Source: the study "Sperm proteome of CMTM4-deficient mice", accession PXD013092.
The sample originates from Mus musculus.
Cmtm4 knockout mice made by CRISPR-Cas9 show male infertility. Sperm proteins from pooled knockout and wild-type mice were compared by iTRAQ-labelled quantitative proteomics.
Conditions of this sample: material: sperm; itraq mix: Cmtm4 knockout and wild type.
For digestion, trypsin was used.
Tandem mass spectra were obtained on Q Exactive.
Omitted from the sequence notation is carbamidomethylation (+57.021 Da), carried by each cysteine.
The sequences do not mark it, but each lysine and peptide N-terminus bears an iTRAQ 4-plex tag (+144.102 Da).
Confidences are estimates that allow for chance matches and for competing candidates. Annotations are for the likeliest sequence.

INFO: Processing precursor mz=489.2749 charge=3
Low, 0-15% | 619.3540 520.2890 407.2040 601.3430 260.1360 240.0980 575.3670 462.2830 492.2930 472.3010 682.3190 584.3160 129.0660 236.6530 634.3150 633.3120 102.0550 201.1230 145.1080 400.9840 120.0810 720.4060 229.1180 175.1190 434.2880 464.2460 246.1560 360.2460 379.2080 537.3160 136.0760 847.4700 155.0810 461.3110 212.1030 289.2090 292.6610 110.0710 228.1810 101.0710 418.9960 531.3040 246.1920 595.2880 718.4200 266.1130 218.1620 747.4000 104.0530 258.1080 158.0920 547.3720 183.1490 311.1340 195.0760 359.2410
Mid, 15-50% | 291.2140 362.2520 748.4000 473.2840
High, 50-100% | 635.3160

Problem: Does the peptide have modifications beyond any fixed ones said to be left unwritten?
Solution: None.

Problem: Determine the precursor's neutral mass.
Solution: Taking the proton mass 1.00728 off the m/z and then multiplying by 3 gives 1464.803 Da.

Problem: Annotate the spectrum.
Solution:
| m/z | ion |
|---|---|
| 101.0710 | immonium Q |
| 102.0550 | immonium E |
| 120.0810 | immonium F |
| 145.1080 | whole tag |
| 201.1230 | internal LD-CO |
| 229.1180 | internal LD |
| 240.0980 | internal EQ-H2O |
| 258.1080 | internal EQ |
| 260.1360 | b1 |
| 291.2140 | y1 |
| 362.2520 | y2 |
| 379.2080 | a2 |
| 407.2040 | b2 |
| 472.3010 | y3-H2O |
| 473.2840 | y3-NH3 |
| 492.2930 | a3 |
| 520.2890 | b3 |
| 601.3430 | y4-H2O |
| 619.3540 | y4 |
| 635.3160 | b4 |
| 718.4200 | y5 |
| 720.4060 | a5 |
| 748.4000 | b5 |
| 847.4700 | b6 |

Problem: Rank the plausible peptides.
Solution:
- DFLDLVEQAK (confidence 0.99)

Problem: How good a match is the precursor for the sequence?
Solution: The error is -2.7 ppm, given a calculated m/z of 489.2762.